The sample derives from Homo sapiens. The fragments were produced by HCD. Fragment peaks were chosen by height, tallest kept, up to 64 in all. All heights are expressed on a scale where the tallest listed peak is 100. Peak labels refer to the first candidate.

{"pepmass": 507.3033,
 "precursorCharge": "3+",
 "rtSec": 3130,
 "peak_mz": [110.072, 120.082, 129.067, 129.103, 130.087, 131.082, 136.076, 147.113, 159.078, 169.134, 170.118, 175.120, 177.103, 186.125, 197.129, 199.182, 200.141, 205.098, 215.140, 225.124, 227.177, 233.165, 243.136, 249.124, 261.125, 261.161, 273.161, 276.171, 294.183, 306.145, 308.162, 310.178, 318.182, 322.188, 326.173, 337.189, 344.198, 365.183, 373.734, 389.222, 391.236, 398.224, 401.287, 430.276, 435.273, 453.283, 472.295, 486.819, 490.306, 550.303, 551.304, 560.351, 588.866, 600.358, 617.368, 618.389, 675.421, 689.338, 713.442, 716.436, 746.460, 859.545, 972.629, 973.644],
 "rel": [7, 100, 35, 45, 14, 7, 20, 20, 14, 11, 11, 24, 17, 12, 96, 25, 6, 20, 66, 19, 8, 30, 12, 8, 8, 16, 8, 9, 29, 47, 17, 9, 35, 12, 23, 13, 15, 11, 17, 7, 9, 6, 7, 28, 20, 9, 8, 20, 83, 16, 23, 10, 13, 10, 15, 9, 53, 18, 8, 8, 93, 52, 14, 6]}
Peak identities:
120.08 F immonium
129.07 internal AG
129.10 y1-H2O+
130.09 y1-NH3+
131.08 internal TG-CO
147.11 y1+
159.08 internal TG
177.10 internal GF-CO
186.13 internal GK
197.13 y3++
199.18 internal LL-CO
205.10 internal GF
215.14 a2+
225.12 b2-H2O+
227.18 internal LL
233.17 internal FL-CO
243.14 b2+
261.16 internal FL
276.17 y2-H2O+
294.18 y2+
306.15 internal TGF
318.18 internal GFL
326.17 b3-H2O+
344.20 internal PVF
373.73 y7++
430.28 y8++
472.30 y4-H2O+
486.82 y9++
490.31 y4+
560.35 y10++
588.87 y11++
675.42 y6+
746.46 y7+
859.55 y8+
972.63 y9+
Potential peptides:
* EITGFLLAGKPVFK (prob. 0.99)
Mods: none
Elemental formula: C74H118N16O18
Calculated monoisotopic mass: 1518.8810 Da
Error: +4.6 ppm
Matched intensity: 77%
Measured neutral mass: 1518.888 Da
Stretches of unproven order: E1-I2, G9-K10